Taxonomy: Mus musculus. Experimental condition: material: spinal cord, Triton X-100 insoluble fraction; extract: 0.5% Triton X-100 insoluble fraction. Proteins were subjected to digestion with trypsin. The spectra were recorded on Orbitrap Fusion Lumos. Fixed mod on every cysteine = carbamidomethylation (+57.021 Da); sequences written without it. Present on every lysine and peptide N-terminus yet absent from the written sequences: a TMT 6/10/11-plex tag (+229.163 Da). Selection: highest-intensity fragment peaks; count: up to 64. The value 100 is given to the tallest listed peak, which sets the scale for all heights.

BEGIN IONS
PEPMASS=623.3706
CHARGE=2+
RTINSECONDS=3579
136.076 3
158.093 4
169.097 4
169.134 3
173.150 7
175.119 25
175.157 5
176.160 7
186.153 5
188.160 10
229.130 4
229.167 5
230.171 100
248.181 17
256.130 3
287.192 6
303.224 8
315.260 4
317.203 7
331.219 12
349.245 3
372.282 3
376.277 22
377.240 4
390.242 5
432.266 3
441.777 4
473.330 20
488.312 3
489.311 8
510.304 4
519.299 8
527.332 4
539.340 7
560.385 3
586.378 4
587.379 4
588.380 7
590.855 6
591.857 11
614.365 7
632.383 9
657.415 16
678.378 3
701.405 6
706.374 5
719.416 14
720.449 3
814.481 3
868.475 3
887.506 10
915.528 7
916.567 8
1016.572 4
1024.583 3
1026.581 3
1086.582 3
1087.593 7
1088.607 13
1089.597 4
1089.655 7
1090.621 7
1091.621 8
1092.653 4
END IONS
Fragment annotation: 158.093 -> y1-NH3; 175.119 -> y1; 229.130 -> y2-NH3; 230.171 -> intact tag; 256.130 -> int. SPA; 303.224 -> a1; 331.219 -> b1; 432.266 -> b2; 510.304 -> y5-NH3; 519.299 -> b3; 527.332 -> y5; 614.365 -> y6; 632.383 -> b4; 701.405 -> b5-H2O; 719.416 -> b5; 814.481 -> y8; 887.506 -> b7; 915.528 -> y9
Best hit: TTSISPALAR (0.90)
PTMs: only the fixed ones
Molecular formula: C51[13C]4H97N14[15N]O17
Precursor error: -2.0 ppm
Matched intensity: 44%
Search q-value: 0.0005
Protein: Traf2 and NCK-interacting protein kinase (Tnik, P83510)
Protein positions: 647-656
Taxon: Mus musculus
Measured neutral mass: 1244.727 Da
Residues whose order the peaks leave open: P6-A7, L8-A9